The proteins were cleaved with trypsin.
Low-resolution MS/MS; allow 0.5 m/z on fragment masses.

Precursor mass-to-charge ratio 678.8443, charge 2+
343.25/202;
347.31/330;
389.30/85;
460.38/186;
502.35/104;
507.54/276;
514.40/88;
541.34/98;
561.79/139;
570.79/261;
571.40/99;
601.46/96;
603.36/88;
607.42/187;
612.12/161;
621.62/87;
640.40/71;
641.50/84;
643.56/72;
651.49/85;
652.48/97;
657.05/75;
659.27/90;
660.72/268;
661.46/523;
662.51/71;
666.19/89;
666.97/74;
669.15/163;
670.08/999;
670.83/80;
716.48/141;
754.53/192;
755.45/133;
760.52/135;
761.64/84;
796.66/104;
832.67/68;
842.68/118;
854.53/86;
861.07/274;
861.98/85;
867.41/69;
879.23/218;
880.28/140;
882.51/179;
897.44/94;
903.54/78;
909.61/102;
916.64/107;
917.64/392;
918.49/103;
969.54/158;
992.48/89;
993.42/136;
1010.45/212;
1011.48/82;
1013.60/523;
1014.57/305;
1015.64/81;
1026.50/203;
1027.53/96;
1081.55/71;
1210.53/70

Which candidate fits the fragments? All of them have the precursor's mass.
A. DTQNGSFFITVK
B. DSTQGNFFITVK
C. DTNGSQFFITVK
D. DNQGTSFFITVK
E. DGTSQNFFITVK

Answer: C

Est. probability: 0.99
Peaks accounted for: 347.31 is y3, 460.38 is y4, 607.42 is y5, 754.53 is y6, 882.51 is y7, 969.54 is y8, 1026.50 is y9, 570.79 is y10 2+, 603.36 is b6, 897.44 is b8, 1010.45 is b9, 1210.53 is b11, 992.48 is b9-H2O, 993.42 is b9-NH3, 670.08 is prec-H2O 2+, 1011.48 is b9 isotope, 1027.53 is y9 isotope